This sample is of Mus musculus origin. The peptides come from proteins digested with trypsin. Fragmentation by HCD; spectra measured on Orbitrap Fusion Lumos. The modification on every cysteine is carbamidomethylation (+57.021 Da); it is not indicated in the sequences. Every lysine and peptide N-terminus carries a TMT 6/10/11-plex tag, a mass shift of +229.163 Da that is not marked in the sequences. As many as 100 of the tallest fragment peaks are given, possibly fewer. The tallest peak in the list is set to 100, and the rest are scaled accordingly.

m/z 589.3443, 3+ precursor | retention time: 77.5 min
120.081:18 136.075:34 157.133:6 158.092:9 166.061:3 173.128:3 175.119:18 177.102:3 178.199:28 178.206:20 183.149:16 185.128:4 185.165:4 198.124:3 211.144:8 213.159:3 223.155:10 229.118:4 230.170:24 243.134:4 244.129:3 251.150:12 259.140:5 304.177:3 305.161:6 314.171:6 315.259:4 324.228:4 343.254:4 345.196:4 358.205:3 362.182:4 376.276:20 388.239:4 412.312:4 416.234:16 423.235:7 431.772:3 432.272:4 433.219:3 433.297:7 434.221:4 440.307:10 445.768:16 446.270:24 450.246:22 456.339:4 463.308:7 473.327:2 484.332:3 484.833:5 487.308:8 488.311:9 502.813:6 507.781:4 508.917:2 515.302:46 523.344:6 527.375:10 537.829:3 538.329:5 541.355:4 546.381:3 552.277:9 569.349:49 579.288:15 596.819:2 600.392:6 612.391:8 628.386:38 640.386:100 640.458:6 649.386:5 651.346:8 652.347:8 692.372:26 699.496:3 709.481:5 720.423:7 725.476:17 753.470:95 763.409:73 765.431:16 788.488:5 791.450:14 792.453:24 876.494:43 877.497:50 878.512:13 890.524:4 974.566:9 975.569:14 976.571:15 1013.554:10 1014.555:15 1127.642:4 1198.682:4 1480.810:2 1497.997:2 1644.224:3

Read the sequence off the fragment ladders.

The precursor at m/z 589.3443, charge 3+, has a neutral mass of 1765.011 Da.

y series, C-terminal end first, starting from the mass of water plus a proton (19.018):
y1 175.119: +156.101 = R
y 450.246: +275.127 = a gap (could be F + Q, in either order)
y 579.288: +129.042 = E
y 692.372: +113.084 = L/I
y 763.409: +71.037 = A
y 876.494: +113.085 = L/I
y 1013.554: +137.060 = H
Last y ion to whole peptide (MH+): 752.46 = a gap that this step does not resolve

We read the b series from the N-terminus, starting from a proton (1.007):
b2 440.307: +439.300 = a gap (could be L/I + P, after taking off the terminal +229.16, in either order)
b3 569.349: +129.042 = E
b4 640.386: +71.037 = A
b5 753.470: +113.084 = L/I
b6 890.524: +137.054 = H

These steps get as far as [439.300 Da]EALHLALE[275.127 Da]R, leaving the gaps open. Any L could be I.

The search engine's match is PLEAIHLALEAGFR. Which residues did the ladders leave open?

- (+229.16)-PL: calculated 439.300, observed 439.300
- AGF: calculated 275.127, observed 275.127
Calculated mass 1765.009 Da; observed 1765.011 Da.

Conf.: 99%
Peak assignments:
120.081	Imm-F
157.133	int(AI-CO)
158.092	y1-NH3
175.119	y1
185.128	int(AI)
223.155	int(IH-CO)
230.170	intact tag
243.134	int(LE)
251.150	int(IH)
304.177	y2-H2O
305.161	y2-NH3
314.171	int(LEA)
362.182	y3-NH3
412.312	a2
433.219	y4-NH3
440.307	b2
445.768	b6++
450.246	y4
537.829	b8++
541.355	a3
569.349	b3
579.288	y5
612.391	a4
640.386	b4
692.372	y6
725.476	a5
753.470	b5
763.409	y7
876.494	y8
890.524	b6
1013.554	y9